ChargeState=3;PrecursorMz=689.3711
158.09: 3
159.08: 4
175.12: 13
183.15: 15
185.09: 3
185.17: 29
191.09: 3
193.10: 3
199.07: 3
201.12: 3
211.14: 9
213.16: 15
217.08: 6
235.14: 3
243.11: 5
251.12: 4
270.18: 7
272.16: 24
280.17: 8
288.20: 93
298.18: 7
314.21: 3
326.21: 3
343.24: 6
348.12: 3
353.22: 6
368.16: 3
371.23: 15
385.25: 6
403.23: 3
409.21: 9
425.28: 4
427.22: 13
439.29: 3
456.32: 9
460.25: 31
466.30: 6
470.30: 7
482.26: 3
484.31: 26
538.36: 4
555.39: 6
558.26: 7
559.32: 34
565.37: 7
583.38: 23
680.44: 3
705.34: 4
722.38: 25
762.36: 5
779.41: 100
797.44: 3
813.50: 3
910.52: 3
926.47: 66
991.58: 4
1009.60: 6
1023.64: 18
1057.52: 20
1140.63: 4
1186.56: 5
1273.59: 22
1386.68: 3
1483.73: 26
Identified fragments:
- y1, 175.12
- y2, 288.20
- y3, 403.23
- y4, 460.25
- y5, 559.32
- y5^2, 280.17
- y6, 722.38
- y7, 779.41
- y8, 926.47
- y9, 1057.52
- y10, 1186.56
- y11, 1273.59
- y12, 1386.68
- y13, 1483.73
- b2, 213.16
- b3, 314.21
- b4, 371.23
- b5, 484.31
- b6, 583.38
- b7, 680.44
- b10, 1009.60
- b11, 1140.63
- y1-NH3, 158.09
- b4-H2O, 353.22
- b5-H2O, 466.30
- b6-H2O, 565.37
- b10-H2O, 991.58
- a2, 185.17
- a4, 343.24
- a5, 456.32
- a6, 555.39
- int TG, 159.08
- int PL-CO, 183.15
- int SE-H2O, 199.07
- int VT, 201.12
- int PL, 211.14
- int SE, 217.08
- int TGL, 272.16
- int PLS, 298.18
- int SEM, 348.12
- int FGY, 368.16
- int PLSE, 427.22
- int PLSEM, 558.26
Sequence: LVTGLVPLSEMFGYVGDLR - very strong, 99%
Calculated mass: 2065.0918 Da
Precursor error: -0.2 ppm
Backbone bonds with an ion: 17 of 18
Residues whose order the peaks leave open: L1-V2

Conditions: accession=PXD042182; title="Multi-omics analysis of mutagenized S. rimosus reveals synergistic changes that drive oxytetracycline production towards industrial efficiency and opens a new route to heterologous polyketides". Organism(s): Streptomyces rimosus subsp. rimosus. Sample conditions: material: cells. Digestion was done with trypsin. The measurements were made on Q Exactive HF. Fragment m/z values are singly charged equivalents where a charge could be assigned, and as recorded otherwise.